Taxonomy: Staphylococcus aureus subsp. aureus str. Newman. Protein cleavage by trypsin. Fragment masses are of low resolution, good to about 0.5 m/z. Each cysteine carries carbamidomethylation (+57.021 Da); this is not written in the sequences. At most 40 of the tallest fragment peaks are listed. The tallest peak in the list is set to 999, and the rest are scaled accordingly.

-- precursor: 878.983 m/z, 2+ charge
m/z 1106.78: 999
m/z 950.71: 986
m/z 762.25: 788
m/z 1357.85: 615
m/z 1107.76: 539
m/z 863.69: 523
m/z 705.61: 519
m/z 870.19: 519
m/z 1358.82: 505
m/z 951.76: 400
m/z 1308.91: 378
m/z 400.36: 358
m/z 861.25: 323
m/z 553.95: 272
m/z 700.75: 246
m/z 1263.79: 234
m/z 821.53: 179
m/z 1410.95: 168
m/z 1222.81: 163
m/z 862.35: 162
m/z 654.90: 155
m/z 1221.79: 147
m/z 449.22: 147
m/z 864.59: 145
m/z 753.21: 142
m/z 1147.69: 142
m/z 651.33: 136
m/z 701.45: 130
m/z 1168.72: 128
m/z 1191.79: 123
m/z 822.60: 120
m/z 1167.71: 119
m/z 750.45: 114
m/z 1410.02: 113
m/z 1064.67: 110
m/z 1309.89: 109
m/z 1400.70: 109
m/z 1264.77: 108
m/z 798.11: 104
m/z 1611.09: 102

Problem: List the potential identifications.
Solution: YALTSDGVSPRPIPGVK (prob. 0.99)

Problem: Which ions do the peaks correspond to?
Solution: y4 = 400.36, b4 = 449.22, y11²⁺ = 553.95, b6 = 651.33, y13²⁺ = 654.90, y14²⁺ = 705.61, y15-H2O²⁺ = 753.21, y15²⁺ = 762.25, y8 = 863.69, y8 isotope = 864.59, precursor-H2O²⁺ = 870.19, y9 = 950.71, y9 isotope = 951.76, y11 = 1106.78, y11 isotope = 1107.76, b11 = 1147.69, y12 = 1221.79, y13 = 1308.91, y13 isotope = 1309.89, b13 = 1357.85, b13 isotope = 1358.82, y14 = 1410.02, b16 = 1611.09

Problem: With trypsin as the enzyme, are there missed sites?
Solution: No missed sites.

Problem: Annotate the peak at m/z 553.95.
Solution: That peak, m/z 553.95, is y11²⁺: the last 11 residues (GVSPRPIPGVK), charge 2+.